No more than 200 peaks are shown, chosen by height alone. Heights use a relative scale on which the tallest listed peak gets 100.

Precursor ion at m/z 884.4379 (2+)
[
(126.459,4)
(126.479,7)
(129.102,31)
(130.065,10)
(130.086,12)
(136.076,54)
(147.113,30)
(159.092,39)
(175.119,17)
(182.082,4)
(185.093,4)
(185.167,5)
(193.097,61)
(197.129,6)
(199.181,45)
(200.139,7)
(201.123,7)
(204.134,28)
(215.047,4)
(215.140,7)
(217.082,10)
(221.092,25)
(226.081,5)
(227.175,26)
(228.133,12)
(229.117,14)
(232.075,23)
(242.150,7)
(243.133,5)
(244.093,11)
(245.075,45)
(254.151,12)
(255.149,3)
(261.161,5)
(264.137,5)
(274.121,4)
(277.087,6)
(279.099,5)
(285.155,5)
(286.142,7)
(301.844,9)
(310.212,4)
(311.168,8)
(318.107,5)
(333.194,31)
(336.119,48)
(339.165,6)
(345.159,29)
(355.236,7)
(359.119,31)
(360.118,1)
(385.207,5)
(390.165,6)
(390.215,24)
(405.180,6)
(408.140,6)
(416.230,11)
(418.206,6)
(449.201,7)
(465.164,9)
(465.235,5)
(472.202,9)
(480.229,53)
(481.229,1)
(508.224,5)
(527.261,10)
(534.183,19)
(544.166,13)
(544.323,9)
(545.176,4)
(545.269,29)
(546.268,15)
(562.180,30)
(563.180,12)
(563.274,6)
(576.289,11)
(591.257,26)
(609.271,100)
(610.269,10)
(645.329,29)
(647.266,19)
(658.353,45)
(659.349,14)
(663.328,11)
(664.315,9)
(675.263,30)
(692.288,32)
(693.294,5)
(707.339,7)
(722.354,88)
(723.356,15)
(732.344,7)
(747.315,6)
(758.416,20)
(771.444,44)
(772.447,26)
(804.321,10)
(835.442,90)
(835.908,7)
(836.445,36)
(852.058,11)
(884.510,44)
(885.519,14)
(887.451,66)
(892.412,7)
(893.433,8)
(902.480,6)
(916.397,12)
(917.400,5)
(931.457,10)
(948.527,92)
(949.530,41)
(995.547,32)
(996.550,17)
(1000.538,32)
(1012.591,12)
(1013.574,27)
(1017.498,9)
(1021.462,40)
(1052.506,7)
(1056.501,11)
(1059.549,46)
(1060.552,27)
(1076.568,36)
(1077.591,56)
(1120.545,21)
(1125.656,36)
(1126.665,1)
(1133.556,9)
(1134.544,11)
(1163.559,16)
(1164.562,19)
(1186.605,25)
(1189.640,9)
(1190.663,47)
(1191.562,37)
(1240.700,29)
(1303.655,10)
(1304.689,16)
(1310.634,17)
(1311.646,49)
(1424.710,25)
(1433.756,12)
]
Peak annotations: 609.271 = y4; 948.527 = y7; 835.442 = y6; 722.354 = y5; 193.097 = a2; 136.076 = Imm-Y; 480.229 = y3; 336.119 = b3; 1059.549 = y8-NH3; 658.353 = y5-CH4SO; 771.444 = y6-CH4SO; 949.530 = y7 isotope; 159.092 = Imm-W; 1076.568 = y8; 836.445 = y6 isotope; 692.288 = b6; 333.194 = y2; 359.119 = internal DEN; 129.102 = y1-H2O; 562.180 = b5-NH3; 675.263 = b6-NH3; 147.113 = y1; 545.269 = y4-CH4SO; 1060.552 = y8-NH3 isotope; 591.257 = y4-H2O; 772.447 = y6-CH4SO isotope; 221.092 = b2; 546.268 = y4-CH4SO isotope; 723.356 = y5 isotope; 916.397 = b8-NH3; 130.086 = y1-NH3; 563.180 = b5-NH3 isotope; 416.230 = y3-CH4SO; 610.269 = y4 isotope; 472.202 = internal DENL; 465.164 = b4; 355.236 = internal LQL; 408.140 = internal YDE; 917.400 = b8-NH3 isotope; 318.107 = b3-H2O; 693.294 = b6 isotope; 360.118 = internal DEN isotope; 481.229 = y3 isotope
Ranking:
1. GYDENLQLLIEM(+15.99)WK (confidence 0.99)
Chemical formula: C80H122N18O25S | Calculated monoisotopic mass: 1766.8549 Da | Matched intensity: 48% | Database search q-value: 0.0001 | Protein: GAT domain-containing protein (SMACR_05377, A0A8S8ZJ66) | Protein positions: 171-184 | Measured neutral mass: 1766.861 Da | Residues whose order the peaks leave open: G1-Y2, N5-L6
Likely interfering peptide: M(+15.99)KNVAFVLDPDGYWIELVQNER [z=3] - 175.119 = y1; 418.206 = y3; 645.329 = y5; 758.416 = y6; 1000.538 = y8

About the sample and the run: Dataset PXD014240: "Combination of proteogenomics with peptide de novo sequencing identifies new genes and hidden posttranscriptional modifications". The sample derives from Sordaria macrospora. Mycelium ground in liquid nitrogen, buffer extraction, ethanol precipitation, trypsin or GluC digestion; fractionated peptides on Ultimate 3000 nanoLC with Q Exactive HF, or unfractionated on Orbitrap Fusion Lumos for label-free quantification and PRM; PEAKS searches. Sample details: strain: R19027 (wild type); genotype: wild type; genome: PRJNA391581; material: mycelium; time: 7 days; medium: BMM liquid medium; method: trypsin digestion, pH 8. Enzymatic digestion was performed using trypsin.